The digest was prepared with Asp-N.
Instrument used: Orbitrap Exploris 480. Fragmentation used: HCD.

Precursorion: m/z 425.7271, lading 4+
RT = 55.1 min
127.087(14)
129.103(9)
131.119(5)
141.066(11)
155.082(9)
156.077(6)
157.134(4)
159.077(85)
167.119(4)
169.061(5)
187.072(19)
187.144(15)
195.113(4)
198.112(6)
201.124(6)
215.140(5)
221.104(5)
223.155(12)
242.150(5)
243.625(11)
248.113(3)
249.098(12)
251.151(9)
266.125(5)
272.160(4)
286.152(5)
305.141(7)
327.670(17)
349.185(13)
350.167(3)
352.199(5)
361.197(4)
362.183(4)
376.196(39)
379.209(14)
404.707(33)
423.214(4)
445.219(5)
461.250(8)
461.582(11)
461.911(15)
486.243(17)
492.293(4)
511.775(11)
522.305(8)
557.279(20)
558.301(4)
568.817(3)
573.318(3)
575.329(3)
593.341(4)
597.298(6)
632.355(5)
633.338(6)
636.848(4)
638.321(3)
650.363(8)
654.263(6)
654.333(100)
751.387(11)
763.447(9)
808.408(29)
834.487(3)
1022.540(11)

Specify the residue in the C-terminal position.
Serine [S].

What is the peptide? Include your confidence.
- DALQHITIGPPAHSRS 99%

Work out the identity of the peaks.
m/z 654.333: y6
m/z 159.077: a2
m/z 376.196: y7^2
m/z 404.707: y8^2
m/z 808.408: y8
m/z 557.279: y5
m/z 187.072: b2
m/z 486.243: y4
m/z 327.670: y6^2
m/z 187.144: internal IT-CO
m/z 127.087: internal GP-CO
m/z 379.209: y11^3
m/z 349.185: y3
m/z 223.155: internal HI-CO
m/z 751.387: y7
m/z 1022.540: y10
m/z 511.775: y10^2
m/z 243.625: y4^2
m/z 155.082: internal GP
m/z 251.151: internal HI
m/z 461.250: y9^2
m/z 242.150: internal LQ
m/z 169.061: b2-H2O
m/z 266.125: internal QH
m/z 215.140: internal IT
m/z 352.199: internal HIT
m/z 636.848: y12^2
m/z 272.160: a3
m/z 195.113: internal PP
m/z 167.119: internal PP-CO
m/z 492.293: internal LQHI